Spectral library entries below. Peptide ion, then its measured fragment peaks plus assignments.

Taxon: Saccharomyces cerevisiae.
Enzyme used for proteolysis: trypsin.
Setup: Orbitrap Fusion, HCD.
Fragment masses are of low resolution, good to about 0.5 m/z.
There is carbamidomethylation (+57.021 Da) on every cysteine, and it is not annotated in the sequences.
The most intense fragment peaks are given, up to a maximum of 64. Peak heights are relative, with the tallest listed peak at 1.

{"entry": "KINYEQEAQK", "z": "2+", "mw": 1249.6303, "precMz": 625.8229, "mz_values": [1122.5, 1010.5, 1009.5, 976.4, 905.4, 895.4, 846.2, 732.3, 618.0, 616.9, 608.4, 603.1, 593.7, 582.3, 581.2, 580.1, 563.2, 562.1, 561.0, 551.2, 536.0, 528.3, 521.2, 519.1, 507.1, 495.7, 493.5, 490.2, 489.2, 480.3, 476.4, 475.4, 473.6, 472.9, 471.2, 463.6, 457.4, 453.6, 451.8, 449.8, 446.1, 445.1, 444.2, 443.2, 432.4, 429.5, 416.7, 403.8, 390.0, 371.1, 356.1, 355.1, 346.2, 338.9, 275.1, 258.1, 242.1, 222.1, 221.0, 197.2, 147.0, 137.1, 130.1, 129.1], "intensity_values": [0.255, 0.213, 0.512, 0.112, 0.090, 0.101, 0.091, 0.182, 0.154, 0.322, 0.199, 0.161, 0.135, 0.194, 0.307, 0.087, 0.099, 0.117, 0.112, 0.113, 0.117, 0.122, 0.115, 0.193, 0.098, 0.091, 0.144, 0.431, 1.000, 0.135, 0.098, 0.089, 0.105, 0.121, 0.131, 0.106, 0.103, 0.139, 0.121, 0.155, 0.153, 0.168, 0.129, 0.147, 0.097, 0.092, 0.105, 0.095, 0.163, 0.098, 0.144, 0.122, 0.273, 0.114, 0.131, 0.186, 0.115, 0.117, 0.122, 0.147, 0.170, 0.113, 0.208, 0.936], "label": ["y9", "y8 13C", "y8", "b8", "b7", "y7", "", "y6", "", "prec-H2O^2+", "", "y5", "", "", "", "", "", "", "", "", "", "", "", "b4", "", "", "", "", "b8^2+", "", "", "y4", "", "", "", "", "", "", "", "", "", "", "", "", "", "", "", "", "", "", "b3", "", "y3", "", "y2", "y2-NH3", "b2", "", "", "", "y1", "", "", "y1-H2O"]}
Confidence: 0.99

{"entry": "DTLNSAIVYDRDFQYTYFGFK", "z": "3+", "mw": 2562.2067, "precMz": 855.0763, "mz_values": [1119.1, 1118.0, 1109.6, 1108.7, 1097.6, 1096.8, 1062.1, 1061.2, 1060.4, 1054.4, 1040.4, 1031.1, 1018.2, 1017.2, 983.1, 982.0, 976.4, 975.7, 936.5, 926.9, 926.0, 925.2, 876.4, 875.6, 794.3, 745.8, 738.4, 737.4, 736.7, 616.3, 581.3, 498.3, 444.1, 373.1, 369.9, 369.1, 351.1, 345.1, 330.1, 325.1, 313.0, 312.1, 294.1, 284.1, 261.1, 260.0, 243.0, 228.1, 217.0, 213.1, 211.1, 202.1, 201.1, 199.0, 189.0, 185.2, 183.1, 147.1, 144.0, 137.0, 136.0, 130.1, 129.0, 120.0], "intensity_values": [0.203, 0.943, 0.425, 0.165, 0.122, 0.122, 0.216, 0.875, 0.119, 0.131, 0.153, 0.166, 0.458, 0.593, 0.200, 1.000, 0.189, 0.344, 0.140, 0.132, 0.345, 0.847, 0.221, 0.291, 0.127, 0.117, 0.198, 0.320, 0.158, 0.123, 0.180, 0.166, 0.115, 0.226, 0.131, 0.152, 0.284, 0.161, 0.211, 0.117, 0.167, 0.370, 0.157, 0.142, 0.167, 0.319, 0.116, 0.173, 0.410, 0.146, 0.147, 0.151, 0.221, 0.193, 0.391, 0.155, 0.166, 0.156, 0.166, 0.250, 0.289, 0.114, 0.157, 0.381], "label": ["", "y18^2+", "", "", "", "", "", "", "y17^2+", "", "", "", "", "y16^2+", "", "y15^2+", "", "", "", "", "", "y7 or y14^2+", "", "y13^2+", "y12^2+", "", "", "", "y11^2+", "", "", "y4", "b4", "", "", "", "y3", "", "b3", "", "", "b3-H2O", "y2", "", "", "", "", "", "b2", "", "", "", "", "b2-H2O", "a2", "", "", "y1", "", "", "imm. Y", "", "y1-H2O", "imm. F"]}
Confidence: 0.99

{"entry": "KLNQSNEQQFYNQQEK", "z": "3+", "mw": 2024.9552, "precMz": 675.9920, "mz_values": [1084.5, 1070.5, 991.5, 990.4, 989.4, 963.4, 960.5, 959.4, 957.4, 956.4, 942.4, 925.4, 814.4, 810.3, 809.4, 801.1, 788.4, 685.3, 668.3, 658.2, 657.3, 647.3, 646.4, 630.2, 563.2, 562.2, 544.4, 535.5, 533.5, 527.2, 515.3, 496.0, 495.2, 487.9, 484.2, 478.6, 467.3, 463.1, 458.3, 416.1, 415.2, 407.5, 405.2, 371.1, 362.0, 356.2, 344.9, 325.1, 258.1, 257.1, 256.1, 243.1, 242.2, 240.0, 237.2, 210.0, 185.0, 147.1, 145.0, 137.0, 136.0, 129.0, 127.0, 120.1], "intensity_values": [0.258, 0.295, 0.434, 0.787, 0.477, 0.217, 0.202, 0.467, 0.403, 0.924, 0.298, 0.209, 0.336, 0.354, 0.969, 0.189, 0.234, 0.304, 0.200, 0.433, 0.267, 0.198, 0.657, 0.227, 0.203, 0.248, 0.295, 0.588, 0.247, 0.266, 0.262, 0.398, 0.468, 0.191, 0.220, 0.241, 0.200, 0.208, 0.188, 0.212, 0.284, 0.458, 0.260, 0.233, 0.886, 0.208, 0.234, 0.516, 0.332, 0.215, 0.271, 0.231, 0.259, 0.232, 0.460, 1.000, 0.191, 0.278, 0.385, 0.243, 0.468, 0.519, 0.191, 0.553], "label": ["y8", "b9", "", "", "", "", "", "", "y7 13C", "y7", "b8", "b8-NH3", "b7", "y6 13C", "y6", "", "", "b6", "b6-NH3", "", "", "y5 13C", "y5", "", "", "", "", "", "", "b9-NH3^2+ or b9-H2O^2+", "", "", "", "", "b4", "", "b4-NH3", "", "", "", "", "", "y6^2+", "", "", "b3", "", "", "", "", "", "", "b2", "", "", "", "", "y1", "", "", "imm. Y", "", "", "imm. F"]}
Confidence: 0.99

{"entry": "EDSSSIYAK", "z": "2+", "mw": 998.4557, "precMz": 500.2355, "mz_values": [756.3, 755.3, 754.4, 737.4, 669.4, 668.4, 658.3, 655.3, 638.2, 637.3, 613.2, 582.2, 581.3, 562.5, 546.2, 545.3, 544.3, 495.2, 494.2, 491.9, 490.9, 482.2, 470.2, 468.4, 464.5, 452.0, 434.2, 411.0, 401.2, 385.0, 383.1, 382.2, 381.2, 377.8, 365.1, 364.1, 360.4, 355.2, 314.1, 268.1, 247.1, 245.1, 244.0, 227.0, 219.2, 218.2, 217.1, 210.0, 201.1, 200.1, 199.0, 185.0, 181.0, 175.0, 159.1, 157.0, 155.0, 147.1, 143.1, 137.1, 136.2, 130.0, 129.1, 120.1], "intensity_values": [0.099, 0.411, 0.802, 0.140, 0.117, 0.295, 0.150, 0.504, 0.117, 0.108, 0.316, 0.125, 0.555, 0.104, 0.109, 0.316, 0.113, 0.136, 0.256, 0.169, 0.183, 0.108, 0.143, 0.126, 0.105, 0.254, 0.095, 0.200, 0.103, 0.149, 0.143, 0.117, 0.550, 0.164, 0.138, 0.113, 0.156, 0.115, 0.228, 0.104, 0.458, 0.124, 0.115, 0.288, 1.000, 0.377, 0.121, 0.103, 0.104, 0.254, 0.259, 0.141, 0.156, 0.125, 0.107, 0.104, 0.163, 0.383, 0.183, 0.316, 0.121, 0.160, 0.214, 0.744], "label": ["", "", "", "y7-H2O", "y6 13C", "y6", "", "", "", "", "", "y5 13C", "y5", "", "", "", "", "", "y4", "", "", "", "", "", "", "", "", "", "", "", "", "y3 13C", "y3", "", "", "", "", "", "b3-H2O", "", "", "b2", "", "b2-H2O", "", "y2", "a2", "", "", "", "", "", "", "", "", "", "", "y1", "", "", "imm. Y", "", "y1-H2O", ""]}
Confidence: 0.99

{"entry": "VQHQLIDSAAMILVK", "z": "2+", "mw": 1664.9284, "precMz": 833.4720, "mz_values": [1174.7, 1173.6, 1063.5, 1061.5, 1060.5, 1054.9, 948.5, 947.5, 835.6, 825.4, 824.7, 816.6, 815.5, 776.2, 775.4, 720.9, 720.2, 719.2, 712.3, 703.5, 702.4, 692.5, 675.7, 654.3, 646.1, 607.4, 606.3, 598.2, 590.3, 589.3, 580.3, 579.4, 571.3, 549.3, 532.3, 496.8, 494.2, 493.2, 492.3, 476.2, 472.3, 382.2, 365.2, 359.2, 348.2, 347.1, 290.1, 266.1, 261.1, 249.0, 246.1, 235.1, 219.2, 211.1, 210.0, 185.1, 175.1, 157.1, 155.1, 147.0, 136.1, 130.0, 129.0, 120.0], "intensity_values": [0.125, 0.160, 0.123, 0.208, 0.162, 0.086, 0.096, 0.196, 0.118, 0.117, 0.151, 0.081, 0.120, 0.126, 0.128, 0.224, 1.000, 0.119, 0.087, 0.085, 0.283, 0.087, 0.148, 0.116, 0.087, 0.172, 0.188, 0.185, 0.114, 0.171, 0.095, 0.120, 0.083, 0.128, 0.203, 0.111, 0.100, 0.251, 0.084, 0.105, 0.112, 0.109, 0.298, 0.269, 0.085, 0.094, 0.476, 0.264, 0.093, 0.090, 0.211, 0.292, 0.096, 0.087, 0.172, 0.213, 0.214, 0.093, 0.126, 0.187, 0.314, 0.098, 0.164, 0.178], "label": ["y11 13C", "y11", "b10", "", "y10", "", "y9 13C", "y9", "", "", "", "", "", "", "", "", "y13^2+", "b6", "", "b6-NH3 13C", "b6-NH3", "", "", "", "", "", "b5", "", "", "b5-NH3", "", "", "", "", "", "", "b4 13C", "b4", "", "b4-NH3", "y4", "", "b3", "y3", "", "b3-H2O", "", "", "", "", "y2", "", "", "", "b2-H2O", "", "", "", "", "y1", "", "", "y1-H2O", ""]}
Confidence: 0.99